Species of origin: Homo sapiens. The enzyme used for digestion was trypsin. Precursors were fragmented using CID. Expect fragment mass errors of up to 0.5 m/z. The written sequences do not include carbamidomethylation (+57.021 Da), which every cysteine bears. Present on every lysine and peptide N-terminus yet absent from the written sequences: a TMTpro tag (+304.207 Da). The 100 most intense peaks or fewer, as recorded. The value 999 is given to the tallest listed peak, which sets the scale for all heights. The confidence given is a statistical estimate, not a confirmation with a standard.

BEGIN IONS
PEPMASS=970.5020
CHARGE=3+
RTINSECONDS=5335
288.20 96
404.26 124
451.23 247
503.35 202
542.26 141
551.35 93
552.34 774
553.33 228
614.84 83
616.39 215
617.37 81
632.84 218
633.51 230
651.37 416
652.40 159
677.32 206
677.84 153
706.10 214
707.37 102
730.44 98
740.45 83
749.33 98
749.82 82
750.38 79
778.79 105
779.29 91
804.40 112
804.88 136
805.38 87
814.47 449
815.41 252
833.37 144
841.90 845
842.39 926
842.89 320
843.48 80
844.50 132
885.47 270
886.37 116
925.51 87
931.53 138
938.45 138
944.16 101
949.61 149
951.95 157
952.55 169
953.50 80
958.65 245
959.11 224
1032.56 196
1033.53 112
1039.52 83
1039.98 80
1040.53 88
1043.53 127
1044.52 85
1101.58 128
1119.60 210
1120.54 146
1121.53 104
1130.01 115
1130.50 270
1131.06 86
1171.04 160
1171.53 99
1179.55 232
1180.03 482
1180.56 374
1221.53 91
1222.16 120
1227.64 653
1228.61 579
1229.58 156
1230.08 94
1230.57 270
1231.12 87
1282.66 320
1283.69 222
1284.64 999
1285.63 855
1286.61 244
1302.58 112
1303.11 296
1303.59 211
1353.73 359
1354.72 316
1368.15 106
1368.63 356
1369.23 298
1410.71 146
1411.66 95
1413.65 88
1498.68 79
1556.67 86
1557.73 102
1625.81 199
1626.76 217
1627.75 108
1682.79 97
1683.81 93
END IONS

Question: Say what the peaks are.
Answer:
m/z 1284.64: y12
m/z 842.39: b14^2
m/z 1285.63: y12 iso1
m/z 552.34: y4
m/z 1227.64: y11
m/z 1228.61: y11 iso1
m/z 1180.03: b21^2
m/z 814.47: y6
m/z 651.37: y5
m/z 1353.73: b10
m/z 1368.63: b24^2
m/z 1282.66: b9
m/z 1354.72: b10 iso1
m/z 1130.50: y10
m/z 885.47: y7
m/z 1230.57: b22^2
m/z 815.41: y6 iso1
m/z 451.23: y3
m/z 553.33: y4 iso1
m/z 1283.69: b9 iso1
m/z 1626.76: b13 iso1
m/z 616.39: b3
m/z 1119.60: b8
m/z 503.35: b2
m/z 1625.81: b13
m/z 1032.56: b7
m/z 652.40: y5 iso1
m/z 1120.54: b8 iso1
m/z 1410.71: b11
m/z 931.53: b6
m/z 844.50: b5
m/z 1101.58: b8-H2O
m/z 1043.53: y9
m/z 404.26: b1
m/z 886.37: y7 iso1
m/z 1130.01: b20^2
m/z 804.40: b13-H2O^2
m/z 778.79: y15^2
m/z 1557.73: y15 iso1
m/z 730.44: b4
m/z 749.33: b12^2
m/z 1682.79: b14
m/z 288.20: y2
m/z 1411.66: b11 iso1
m/z 1683.81: b14 iso1
m/z 1556.67: y15
m/z 1044.52: y9 iso1
m/z 740.45: b12-H2O^2
m/z 1039.52: b19-H2O^2
m/z 617.37: b3 iso1

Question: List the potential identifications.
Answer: VVINNSTSYAGSQGPSASAYVTYIR
ID confidence: 99%
Not ruled out: none in contention

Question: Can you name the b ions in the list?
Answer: b1, b2, b3, b4, b5, b6, b7, b8, b9, b10, b11, b12, b13, b14, b20, b21, b22 and b24.

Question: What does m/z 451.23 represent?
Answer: The ion at m/z 451.23 is y3, corresponding to the last 3 residues (YIR), charge 1+.

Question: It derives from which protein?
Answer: CCR4-NOT transcription complex subunit 4 (CNOT4, O95628), residues 141 to 165.

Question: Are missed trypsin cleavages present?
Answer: Zero missed sites.